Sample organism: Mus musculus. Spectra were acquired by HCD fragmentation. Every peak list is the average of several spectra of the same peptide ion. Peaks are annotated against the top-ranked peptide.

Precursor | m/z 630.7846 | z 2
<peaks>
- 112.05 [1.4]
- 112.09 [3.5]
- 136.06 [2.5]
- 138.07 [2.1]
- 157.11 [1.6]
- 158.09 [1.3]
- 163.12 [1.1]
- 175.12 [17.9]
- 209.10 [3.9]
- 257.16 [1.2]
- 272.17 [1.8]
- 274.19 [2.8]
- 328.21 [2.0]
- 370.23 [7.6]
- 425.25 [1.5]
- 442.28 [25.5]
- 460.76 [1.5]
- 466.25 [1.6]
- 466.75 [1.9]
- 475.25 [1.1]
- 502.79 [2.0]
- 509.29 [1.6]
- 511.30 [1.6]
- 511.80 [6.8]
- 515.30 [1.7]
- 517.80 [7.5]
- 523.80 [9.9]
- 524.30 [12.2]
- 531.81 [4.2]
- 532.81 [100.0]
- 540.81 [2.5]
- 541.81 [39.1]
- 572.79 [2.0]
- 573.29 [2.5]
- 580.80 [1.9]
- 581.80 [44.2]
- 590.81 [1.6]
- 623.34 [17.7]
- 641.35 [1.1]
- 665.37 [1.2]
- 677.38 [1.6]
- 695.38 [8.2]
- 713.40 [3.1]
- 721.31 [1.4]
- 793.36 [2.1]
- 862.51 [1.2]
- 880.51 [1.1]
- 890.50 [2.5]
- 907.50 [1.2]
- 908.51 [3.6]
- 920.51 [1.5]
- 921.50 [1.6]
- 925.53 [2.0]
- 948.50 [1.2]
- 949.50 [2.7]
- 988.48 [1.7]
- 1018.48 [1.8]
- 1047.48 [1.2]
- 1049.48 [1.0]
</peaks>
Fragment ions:
| m/z | ion |
|---|---|
| 175.12 | y1 |
| 274.19 | y2 |
| 442.28 | y4 |
| 793.36 | y7 |
| 157.11 | y1-H2O |
| 158.09 | y1-NH3 |
| 257.16 | y2-NH3 |
| 425.25 | y4-NH3 |
| 511.30 | y5-H3PO4 |
| 695.38 | y7-H3PO4 |
| 370.23 | b2-H3PO4 |
| 721.31 | b5-H3PO4 |
| 988.48 | b8-H3PO4 |
| 581.80 | prec-H3PO4 2+ |
| 112.09 | imm R-NH3 |
Candidates:
* (itraq4)-S(ph)RPSS(ph)PAVR (0.95)
Calculated mass: 1259.5547 Da; Share of listed intensity explained: 32%; Bonds covered: 4 of 8; Taxon: Mus musculus; Stretches of unproven order: S1-R2, P3-S5, P6-A7